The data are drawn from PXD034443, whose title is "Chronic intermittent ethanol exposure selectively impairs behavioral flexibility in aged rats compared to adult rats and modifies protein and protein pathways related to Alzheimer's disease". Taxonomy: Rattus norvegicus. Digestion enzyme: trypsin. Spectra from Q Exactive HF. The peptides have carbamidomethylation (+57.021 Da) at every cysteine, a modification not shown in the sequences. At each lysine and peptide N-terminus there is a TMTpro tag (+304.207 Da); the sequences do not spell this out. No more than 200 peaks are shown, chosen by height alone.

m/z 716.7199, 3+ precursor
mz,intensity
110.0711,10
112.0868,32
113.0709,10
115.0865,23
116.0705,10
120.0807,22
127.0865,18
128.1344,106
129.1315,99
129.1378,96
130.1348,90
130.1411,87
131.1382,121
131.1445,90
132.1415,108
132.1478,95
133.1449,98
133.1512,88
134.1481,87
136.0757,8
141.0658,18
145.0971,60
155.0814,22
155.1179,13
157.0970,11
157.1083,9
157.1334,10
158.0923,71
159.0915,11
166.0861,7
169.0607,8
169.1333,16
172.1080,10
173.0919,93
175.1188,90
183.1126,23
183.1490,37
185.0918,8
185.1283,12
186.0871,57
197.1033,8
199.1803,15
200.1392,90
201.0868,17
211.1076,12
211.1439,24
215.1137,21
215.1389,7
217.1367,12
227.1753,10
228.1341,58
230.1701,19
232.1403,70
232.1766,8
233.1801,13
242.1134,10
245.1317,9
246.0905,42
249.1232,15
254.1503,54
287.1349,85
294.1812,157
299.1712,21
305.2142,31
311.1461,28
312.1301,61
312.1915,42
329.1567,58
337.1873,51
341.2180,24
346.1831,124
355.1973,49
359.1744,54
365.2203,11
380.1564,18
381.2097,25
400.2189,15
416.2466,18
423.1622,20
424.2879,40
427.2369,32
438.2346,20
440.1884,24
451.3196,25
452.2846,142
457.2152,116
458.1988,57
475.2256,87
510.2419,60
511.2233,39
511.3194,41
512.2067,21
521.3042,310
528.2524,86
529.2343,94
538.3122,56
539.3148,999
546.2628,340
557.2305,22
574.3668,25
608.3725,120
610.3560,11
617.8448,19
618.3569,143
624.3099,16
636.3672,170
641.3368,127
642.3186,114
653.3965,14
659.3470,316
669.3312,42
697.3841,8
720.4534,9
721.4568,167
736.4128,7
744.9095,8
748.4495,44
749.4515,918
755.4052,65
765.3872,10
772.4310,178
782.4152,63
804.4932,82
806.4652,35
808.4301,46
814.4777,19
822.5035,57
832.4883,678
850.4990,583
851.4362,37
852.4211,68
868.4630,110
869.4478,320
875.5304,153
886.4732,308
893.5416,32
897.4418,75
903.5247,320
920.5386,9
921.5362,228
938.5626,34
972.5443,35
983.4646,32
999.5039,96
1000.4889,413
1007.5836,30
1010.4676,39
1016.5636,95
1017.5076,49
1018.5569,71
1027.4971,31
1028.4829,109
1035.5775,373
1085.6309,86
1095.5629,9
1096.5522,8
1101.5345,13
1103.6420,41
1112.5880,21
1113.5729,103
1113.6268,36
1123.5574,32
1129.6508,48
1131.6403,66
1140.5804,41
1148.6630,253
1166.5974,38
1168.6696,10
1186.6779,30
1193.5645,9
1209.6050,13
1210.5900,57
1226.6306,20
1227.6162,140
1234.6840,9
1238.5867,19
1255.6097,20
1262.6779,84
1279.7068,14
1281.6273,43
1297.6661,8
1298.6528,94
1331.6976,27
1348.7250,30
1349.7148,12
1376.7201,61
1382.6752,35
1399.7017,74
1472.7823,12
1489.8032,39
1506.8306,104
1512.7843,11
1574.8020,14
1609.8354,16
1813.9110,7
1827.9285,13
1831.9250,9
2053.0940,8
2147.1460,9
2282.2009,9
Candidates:
- FSPLTANLMN(-17.03)LLAENGR, 0.75
Measured neutral mass: 2147.138 Da
Fragment annotation:
ion	m/z
b2	539.3148
b4	749.4515
b5-18	832.4883
b5	850.4990
y9	1000.4889
b7	1035.5775
y5	546.2628
y8	869.4478
b6-18	903.5247
y6	659.3470
b2-18	521.3042
b8	1148.6630
b6	921.5362
y7	772.4310
b3	636.3672
a4	721.4568
internal PLT-18	294.1812
b3-18	618.3569
b1	452.2846
y11	1227.6162
y6-18	641.3368
y3	346.1831
tag reporter	131.1382
a3	608.3725
y4-18	457.2152
y6-17	642.3186
tag reporter	132.1415
tag reporter	128.1344
y10	1113.5729
tag reporter	129.1315
tag reporter	133.1449
tag reporter	129.1378
tag reporter	132.1478
y5-17	529.2343
y12	1298.6528
internal TA	173.0919
tag reporter	131.1445
tag reporter	130.1348
internal NL-28	200.1392
y1	175.1188
tag reporter	133.1512
tag reporter	134.1481
y4	475.2256
tag reporter	130.1411
y5-18	528.2524
internal TAN	287.1349
b9-17	1262.6779
y13	1399.7017
y1-17	158.0923
b7-17	1018.5569
y2	232.1403
y8-17	852.4211
b8-17	1131.6403
y7-17	755.4052
b10	1376.7201
internal TA-28	145.0971
internal NL	228.1341
y3-17	329.1567
a5	822.5035
y11-17	1210.5900
y4-17	458.1988
internal AN	186.0871
internal NLM	359.1744
y12-17	1281.6273
internal PLT	312.1915
a2	511.3194
a1	424.2879
b11	1489.8032
internal PL-28	183.1490
y8-18	851.4362
y13-17	1382.6752
R-17 immonium	112.0868
y9-17	983.4646
a6	893.5416
whole tag	305.2142
a7	1007.5836
a10	1348.7250
internal PL	211.1439
internal N(-17.03)L-28	183.1126
internal TA-18	155.0814
F immonium	120.0807
y2-17	215.1137
internal ANL	299.1712
internal AE	201.0868
y15	1609.8354
internal LTAN	400.2189
internal LL-28	199.1803
b9	1279.7068
y11-18	1209.6050
b11-17	1472.7823
internal LA	185.1283
internal LM-28	217.1367
internal N(-17.03)L	211.1076
internal PLTANL	610.3560
y14	1512.7843
internal SP-28	157.0970
internal LL	227.1753
internal LA-28	157.1334
y10-18	1095.5629
y1-18	157.1083
internal LM	245.1317
y10-17	1096.5522
internal SP	185.0918
internal LT	215.1389